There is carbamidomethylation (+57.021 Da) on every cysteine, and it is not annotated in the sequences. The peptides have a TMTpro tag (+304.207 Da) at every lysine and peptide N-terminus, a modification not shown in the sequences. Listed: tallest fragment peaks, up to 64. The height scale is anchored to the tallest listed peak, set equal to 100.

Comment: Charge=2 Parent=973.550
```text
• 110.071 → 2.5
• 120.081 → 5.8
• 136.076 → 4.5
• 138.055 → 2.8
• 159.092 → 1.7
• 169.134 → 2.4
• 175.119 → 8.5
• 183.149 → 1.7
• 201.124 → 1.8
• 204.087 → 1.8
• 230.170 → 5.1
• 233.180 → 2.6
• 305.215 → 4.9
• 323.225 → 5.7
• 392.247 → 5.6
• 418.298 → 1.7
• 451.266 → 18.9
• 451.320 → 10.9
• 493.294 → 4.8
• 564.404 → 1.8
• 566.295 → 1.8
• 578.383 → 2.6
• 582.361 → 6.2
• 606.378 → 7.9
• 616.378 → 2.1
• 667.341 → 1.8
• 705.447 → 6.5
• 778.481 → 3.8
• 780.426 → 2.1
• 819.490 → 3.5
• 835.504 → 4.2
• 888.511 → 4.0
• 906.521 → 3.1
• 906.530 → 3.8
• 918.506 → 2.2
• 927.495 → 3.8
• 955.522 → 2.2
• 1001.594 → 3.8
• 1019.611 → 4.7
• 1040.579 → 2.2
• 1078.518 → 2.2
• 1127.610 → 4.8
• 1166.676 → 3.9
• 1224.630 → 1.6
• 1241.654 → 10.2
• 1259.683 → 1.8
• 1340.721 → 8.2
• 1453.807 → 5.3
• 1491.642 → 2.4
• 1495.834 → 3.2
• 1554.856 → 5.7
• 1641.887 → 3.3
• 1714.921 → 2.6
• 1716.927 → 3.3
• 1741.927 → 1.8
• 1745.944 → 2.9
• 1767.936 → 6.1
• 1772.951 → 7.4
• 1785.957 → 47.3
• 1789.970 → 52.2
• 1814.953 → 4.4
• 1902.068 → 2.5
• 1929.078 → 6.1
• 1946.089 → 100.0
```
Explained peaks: 1946.089: prec; 451.266: y3; 1241.654: y10; 175.119: y1; 1340.721: y11; 606.378: b3; 705.447: b4; 120.081: immonium F; 1554.856: y13; 392.247: b1; 1453.807: y12; 305.215: tag ion; 493.294: b2; 1127.610: y9; 1019.611: b7; 136.076: immonium Y; 888.511: b6-18; 1166.676: b8; 927.495: y7; 1001.594: b7-18; 819.490: b5; 1495.834: b11; 906.521: b6; 578.383: a3; 1040.579: y8; 780.426: y6; 566.295: y4; 667.341: y5; 1224.630: y10-17
Sequence: STLVNSLFLTDLYR 0.99
Chemical formula: C83[13C]7H145N19[15N]2O26
Monoisotopic mass: 1945.0845 Da
Explained intensity: 53%
Source protein: Septin-4 (Septin4, A0A096MJN4)
Position in protein: 139-152

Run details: Sampled organism(s): Rattus norvegicus. The sample: material: hippocampus; time: young adult (8 weeks old at start); tmt mix: ethanol gavage and water gavage rats; fraction: 20. Digestion of the proteins employed trypsin. Run on Q Exactive HF.